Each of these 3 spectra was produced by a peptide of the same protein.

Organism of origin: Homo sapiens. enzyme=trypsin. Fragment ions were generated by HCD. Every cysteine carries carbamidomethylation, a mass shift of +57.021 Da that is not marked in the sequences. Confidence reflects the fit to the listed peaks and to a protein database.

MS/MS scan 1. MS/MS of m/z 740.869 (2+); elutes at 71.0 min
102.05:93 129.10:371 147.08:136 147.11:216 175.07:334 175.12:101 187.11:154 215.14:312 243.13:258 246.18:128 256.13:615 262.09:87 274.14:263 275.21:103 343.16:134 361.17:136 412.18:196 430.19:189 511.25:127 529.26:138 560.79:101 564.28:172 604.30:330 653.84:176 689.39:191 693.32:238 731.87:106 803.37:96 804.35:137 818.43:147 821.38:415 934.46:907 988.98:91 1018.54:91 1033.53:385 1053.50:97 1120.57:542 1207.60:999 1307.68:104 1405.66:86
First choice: SSVSSVLQECEKK [very high]
Ions assigned:
102.05 93 immonium E
129.10 371 y1-H2O+
147.08 136 a2+
147.11 216 y1+
175.07 334 b2+
175.12 101 none
187.11 154 internal-SV
215.14 312 none
243.13 258 none
246.18 128 none
256.13 615 b3-H2O+
262.09 87 none
274.14 263 b3+
275.21 103 y2+
343.16 134 b4-H2O+
361.17 136 b4+
412.18 196 none
430.19 189 b5-H2O+
511.25 127 none
529.26 138 b6-H2O+
560.79 101 y9++
564.28 172 y4+
604.30 330 y10++
653.84 176 y11++
689.39 191 none
693.32 238 y5+
731.87 106 precursor-H2O++
803.37 96 y6-H2O+
804.35 137 y6-NH3+
818.43 147 none
821.38 415 y6+
934.46 907 y7+
988.98 91 none
1018.54 91 none
1033.53 385 y8+
1053.50 97 none
1120.57 542 y9+
1207.60 999 y10+
1307.68 104 none
1405.66 86 none

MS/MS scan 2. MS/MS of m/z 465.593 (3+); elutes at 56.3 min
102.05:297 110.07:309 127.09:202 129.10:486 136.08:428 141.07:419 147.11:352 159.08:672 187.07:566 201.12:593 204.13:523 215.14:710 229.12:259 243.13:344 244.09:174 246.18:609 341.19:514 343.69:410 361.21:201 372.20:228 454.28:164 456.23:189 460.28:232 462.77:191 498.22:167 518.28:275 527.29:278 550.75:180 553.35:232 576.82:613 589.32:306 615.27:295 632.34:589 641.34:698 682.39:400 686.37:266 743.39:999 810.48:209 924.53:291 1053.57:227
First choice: IEVENKEVLHGK [very high]
Ions assigned:
102.05 297 immonium E
110.07 309 immonium H
127.09 202 none
129.10 486 y1-H2O+
136.08 428 none
141.07 419 none
147.11 352 y1+
159.08 672 none
187.07 566 none
201.12 593 internal-EV-CO
204.13 523 y2+
215.14 710 a2+
229.12 259 internal-EV
243.13 344 b2+
244.09 174 internal-EN
246.18 609 none
341.19 514 y3+
343.69 410 none
361.21 201 none
372.20 228 none
454.28 164 y4+
456.23 189 none
460.28 232 none
462.77 191 y8++
498.22 167 none
518.28 275 y9-H2O++
527.29 278 y9++
550.75 180 none
553.35 232 y5+
576.82 613 y10++
589.32 306 none
615.27 295 none
632.34 589 y11-H2O++
641.34 698 y11++
682.39 400 y6+
686.37 266 none
743.39 999 none
810.48 209 y7+
924.53 291 y8+
1053.57 227 y9+

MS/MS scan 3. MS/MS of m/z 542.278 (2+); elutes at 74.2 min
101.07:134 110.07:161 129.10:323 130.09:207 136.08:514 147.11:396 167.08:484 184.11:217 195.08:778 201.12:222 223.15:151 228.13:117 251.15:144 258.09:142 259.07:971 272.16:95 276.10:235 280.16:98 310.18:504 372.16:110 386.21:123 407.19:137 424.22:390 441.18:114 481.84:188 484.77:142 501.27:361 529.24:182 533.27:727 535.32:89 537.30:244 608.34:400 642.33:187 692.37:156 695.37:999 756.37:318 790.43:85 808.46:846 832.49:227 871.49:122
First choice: QM(ox)LSALNYK [very high]
Ions assigned:
101.07 134 a1+
110.07 161 none
129.10 323 y1-H2O+
130.09 207 y1-NH3+
136.08 514 immonium Y
147.11 396 y1+
167.08 484 none
184.11 217 none
195.08 778 none
201.12 222 internal-LS
223.15 151 none
228.13 117 internal-LN
251.15 144 none
258.09 142 b2-H2O+
259.07 971 b2-NH3+
272.16 95 internal-LSA
276.10 235 b2+
280.16 98 none
310.18 504 y2+
372.16 110 b3-NH3+
386.21 123 internal-SALN
407.19 137 y3-NH3+
424.22 390 y3+
441.18 114 none
481.84 188 none
484.77 142 none
501.27 361 none
529.24 182 b5-H2O+
533.27 727 precursor-H2O++
535.32 89 none
537.30 244 y4+
608.34 400 y5+
642.33 187 b6-H2O+
692.37 156 none
695.37 999 y6+
756.37 318 b7-H2O+
790.43 85 none
808.46 846 y7+
832.49 227 none
871.49 122 none

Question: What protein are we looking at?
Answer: Protein mono-ADP-ribosyltransferase PARP14 (PARP14, Q460N5).